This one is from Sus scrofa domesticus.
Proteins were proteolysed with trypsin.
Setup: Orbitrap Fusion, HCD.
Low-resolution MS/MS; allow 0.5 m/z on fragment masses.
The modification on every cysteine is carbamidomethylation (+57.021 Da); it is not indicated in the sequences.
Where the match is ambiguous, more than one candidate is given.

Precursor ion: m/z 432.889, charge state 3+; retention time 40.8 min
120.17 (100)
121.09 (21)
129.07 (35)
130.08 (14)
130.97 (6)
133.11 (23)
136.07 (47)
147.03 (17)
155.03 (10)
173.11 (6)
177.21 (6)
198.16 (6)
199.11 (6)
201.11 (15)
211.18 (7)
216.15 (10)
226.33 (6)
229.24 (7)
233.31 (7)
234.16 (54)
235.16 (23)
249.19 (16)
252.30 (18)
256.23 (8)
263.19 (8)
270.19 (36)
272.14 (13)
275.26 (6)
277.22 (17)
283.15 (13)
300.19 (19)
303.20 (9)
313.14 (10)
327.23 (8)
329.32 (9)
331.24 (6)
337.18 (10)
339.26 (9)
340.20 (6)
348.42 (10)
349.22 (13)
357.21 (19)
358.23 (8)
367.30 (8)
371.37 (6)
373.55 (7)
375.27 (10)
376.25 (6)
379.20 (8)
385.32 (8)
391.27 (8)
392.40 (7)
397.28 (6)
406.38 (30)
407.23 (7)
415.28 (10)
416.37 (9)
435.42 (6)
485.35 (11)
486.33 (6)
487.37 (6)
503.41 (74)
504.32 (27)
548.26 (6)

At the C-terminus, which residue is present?
K = lysine.

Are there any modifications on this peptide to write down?
Negative.

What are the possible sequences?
{"LYVEAAFPGDSK": "99%"}

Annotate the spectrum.
120.17 (F immonium), 129.07 (y1-H2O), 136.07 (Y immonium), 147.03 (y1), 216.15 (y2-H2O), 234.16 (y2), 249.19 (a2), 277.22 (b2), 331.24 (y3-H2O), 349.22 (y3), 406.38 (y4), 407.23 (y4 13C), 503.41 (y5), 504.32 (y5 13C)

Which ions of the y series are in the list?
y1, y2, y3, y4 and y5.

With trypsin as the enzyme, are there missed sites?
The peptide contains none.